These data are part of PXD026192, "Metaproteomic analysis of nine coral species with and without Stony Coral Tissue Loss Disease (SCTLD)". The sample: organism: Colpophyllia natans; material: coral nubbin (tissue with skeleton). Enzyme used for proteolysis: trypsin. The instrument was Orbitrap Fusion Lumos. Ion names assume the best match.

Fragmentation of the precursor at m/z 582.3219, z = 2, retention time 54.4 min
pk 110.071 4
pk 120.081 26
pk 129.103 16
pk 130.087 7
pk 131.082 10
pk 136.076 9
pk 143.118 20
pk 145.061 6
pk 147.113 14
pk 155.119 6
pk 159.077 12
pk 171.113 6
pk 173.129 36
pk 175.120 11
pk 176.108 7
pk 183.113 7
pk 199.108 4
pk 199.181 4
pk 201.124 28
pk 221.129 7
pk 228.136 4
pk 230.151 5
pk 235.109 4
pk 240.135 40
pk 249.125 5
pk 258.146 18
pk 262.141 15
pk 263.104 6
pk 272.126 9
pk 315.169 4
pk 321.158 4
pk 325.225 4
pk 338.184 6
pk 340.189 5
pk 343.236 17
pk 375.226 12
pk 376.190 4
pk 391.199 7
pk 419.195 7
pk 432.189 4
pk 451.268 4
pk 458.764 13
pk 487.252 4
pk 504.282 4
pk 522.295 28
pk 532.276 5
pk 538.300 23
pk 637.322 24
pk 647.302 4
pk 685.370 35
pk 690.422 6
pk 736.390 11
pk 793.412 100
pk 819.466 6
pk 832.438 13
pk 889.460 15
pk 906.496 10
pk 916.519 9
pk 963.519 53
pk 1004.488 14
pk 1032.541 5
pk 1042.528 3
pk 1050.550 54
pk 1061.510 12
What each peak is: 147.113 [y1 +K]; 262.141 [y2 +D]; 375.226 [y3 +L]; 522.295 [y4 +F]; 637.322 [y5 +D]; 736.390 [y6 +V]; 793.412 [y7 +G]; 906.496 [y8 +I]; 963.519 [y9 +G]; 1050.550 [y10 +S]; 201.124 [b2 +LS]; 258.146 [b3 +G]; 129.103 [y1-H2O]; 130.087 [y1-NH3]; 504.282 [y4-H2O]; 1032.541 [y10-H2O]; 183.113 [b2-H2O]; 240.135 [b3-H2O]; 173.129 [a2]; 230.151 [a3]; 143.118 [internal-GI-CO]; 145.061 [internal-SG]; 171.113 [internal-GI]; 228.136 [internal-GIG]; 235.109 [internal-DF-CO]; 263.104 [internal-DF]; 272.126 [internal-GVD]; 315.169 [internal-SGIG]; 376.190 [internal-DFL]; 419.195 [internal-GVDF]; 120.081 [F immonium]
Assignment: LSGIGVDFLDK - 0.99
Theoretical neutral mass: 1162.6234 Da; Mass error: +5.0 ppm; Explained intensity: 67%; Bonds covered: 10 of 10; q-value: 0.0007; Neutral mass: 1162.629 Da; Residues the ladder does not order: none